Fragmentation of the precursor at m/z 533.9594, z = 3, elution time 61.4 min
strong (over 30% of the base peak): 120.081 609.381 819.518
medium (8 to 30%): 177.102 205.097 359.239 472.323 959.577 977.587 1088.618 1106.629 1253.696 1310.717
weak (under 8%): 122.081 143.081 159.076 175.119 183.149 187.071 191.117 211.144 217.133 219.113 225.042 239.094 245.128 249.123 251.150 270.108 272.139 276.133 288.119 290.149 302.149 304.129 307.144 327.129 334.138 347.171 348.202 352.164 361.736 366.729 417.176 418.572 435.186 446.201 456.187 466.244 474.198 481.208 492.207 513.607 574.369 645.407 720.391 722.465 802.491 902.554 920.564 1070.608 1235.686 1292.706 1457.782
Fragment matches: 175.119 -> y1 +R, 359.239 -> y3 +IA, 472.323 -> y4 +I, 609.381 -> y5 +H, 722.465 -> y6 +I, 361.736 -> y6^2+, 819.518 -> y7 +P, 920.564 -> y8 +T, 977.587 -> y9 +G, 1106.629 -> y10 +E, 1253.696 -> y11 +F, 1310.717 -> y12 +G, 1457.782 -> y13 +F, 143.081 -> b2 +AA, 290.149 -> b3 +F, 347.171 -> b4 +G, 802.491 -> y7-NH3, 902.554 -> y8-H2O, 959.577 -> y9-H2O, 1088.618 -> y10-H2O, 1235.686 -> y11-H2O, 1292.706 -> y12-H2O, 720.391 -> y13-H2O^2+, 272.139 -> b3-H2O, 159.076 -> internal-GT, 177.102 -> internal-FG-CO, 183.149 -> internal-PI-CO, 187.071 -> internal-EG, 191.117 -> internal-AF-CO, 205.097 -> internal-FG, 211.144 -> internal-PI, 219.113 -> internal-AF, 251.150 -> internal-IH, 270.108 -> internal-EGT-H2O, 276.133 -> internal-AFG, 288.119 -> internal-EGT, 334.138 -> internal-GFE, 348.202 -> internal-PIH, 352.164 -> internal-FGF, 435.186 -> internal-FEGT, 481.208 -> internal-FGFE, 574.369 -> internal-PIHII, 645.407 -> internal-PIHIIA, 120.081 -> imm. F
Putative peptide: AAFGFEGTPIHIIAR (99%)
Molecular formula: C75H114N20O19
Mass error: -0.3 ppm
Intensity explained: 92%
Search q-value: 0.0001
Source protein: GTPase Der (der, P64059)
Position in protein: 419-433
Taxon: Staphylococcus aureus
Residues the ladder does not order: I13-A14

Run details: The sample was taken from Staphylococcus aureus. The sample: extract: insoluble protein fraction, trypsin digest. The digest was prepared with trypsin. The instrument in this experiment was Q Exactive.